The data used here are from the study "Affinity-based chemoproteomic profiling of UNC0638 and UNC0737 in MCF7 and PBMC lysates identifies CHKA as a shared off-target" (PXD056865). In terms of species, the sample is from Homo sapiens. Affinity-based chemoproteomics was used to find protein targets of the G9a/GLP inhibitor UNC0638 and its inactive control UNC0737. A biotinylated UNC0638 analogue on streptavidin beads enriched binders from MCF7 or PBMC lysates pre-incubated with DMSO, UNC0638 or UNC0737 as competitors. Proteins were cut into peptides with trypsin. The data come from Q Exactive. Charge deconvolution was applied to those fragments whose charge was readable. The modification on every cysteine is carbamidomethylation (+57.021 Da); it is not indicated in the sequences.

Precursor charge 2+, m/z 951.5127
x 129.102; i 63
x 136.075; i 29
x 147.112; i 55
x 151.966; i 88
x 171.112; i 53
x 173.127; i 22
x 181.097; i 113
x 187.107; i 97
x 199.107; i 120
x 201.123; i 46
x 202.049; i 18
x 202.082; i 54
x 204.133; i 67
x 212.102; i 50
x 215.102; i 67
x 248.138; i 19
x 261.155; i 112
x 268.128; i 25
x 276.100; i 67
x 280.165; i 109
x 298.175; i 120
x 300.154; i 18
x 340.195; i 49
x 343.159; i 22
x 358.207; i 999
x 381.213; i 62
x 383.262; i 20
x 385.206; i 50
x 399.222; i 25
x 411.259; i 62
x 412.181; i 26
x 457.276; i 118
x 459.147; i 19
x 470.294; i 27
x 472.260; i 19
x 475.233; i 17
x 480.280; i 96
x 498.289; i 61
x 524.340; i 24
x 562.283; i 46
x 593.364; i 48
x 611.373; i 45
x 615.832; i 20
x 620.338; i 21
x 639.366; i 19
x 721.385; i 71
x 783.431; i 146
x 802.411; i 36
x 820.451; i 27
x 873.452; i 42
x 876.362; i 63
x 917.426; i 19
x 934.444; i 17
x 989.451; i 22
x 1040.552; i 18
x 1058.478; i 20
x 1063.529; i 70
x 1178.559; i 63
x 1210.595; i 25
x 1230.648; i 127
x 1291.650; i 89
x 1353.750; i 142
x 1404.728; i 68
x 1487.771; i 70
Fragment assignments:
147.112,y1+ +K
204.133,y2+ +G
261.155,y3+ +G
358.207,y4+ +P
457.276,y5+ +V
620.338,y6+ +Y
721.385,y7+ +T
820.451,y8+ +V
1063.529,y10+ +N(deam)Q
1178.559,y11+ +D
1291.650,y12+ +L
1404.728,y13+ +I
201.123,b2+ +LS
298.175,b3+ +P
399.222,b4+ +T
498.289,b5+ +V
611.373,b6+ +I
129.102,y1-H2O+
187.107,y2-NH3+
340.195,y4-H2O+
280.165,b3-H2O+
381.213,b4-H2O+
480.280,b5-H2O+
593.364,b6-H2O+
173.127,a2+
470.294,a5+
171.112,int(PT-CO)
181.097,int(PT-H2O)
199.107,int(PT)
212.102,int(PGG)
343.159,int(N(deam)QV)
385.206,int(SPTV)
411.259,int(PTVI)
524.340,int(PTVIL)
639.366,int(PTVILD)
136.075,imm(Y)
Best match: LSPTVILDN(deam)QVTYVPGGK
How sure: 0.80
Runners-up: LSPTVILDNQ(deam)VTYVPGGK 0.20
From protein: Multimerin-1 (MMRN1, Q13201) | Residues: 218-235 | Taxon: Homo sapiens | Precursor neutral mass: 1901.011 Da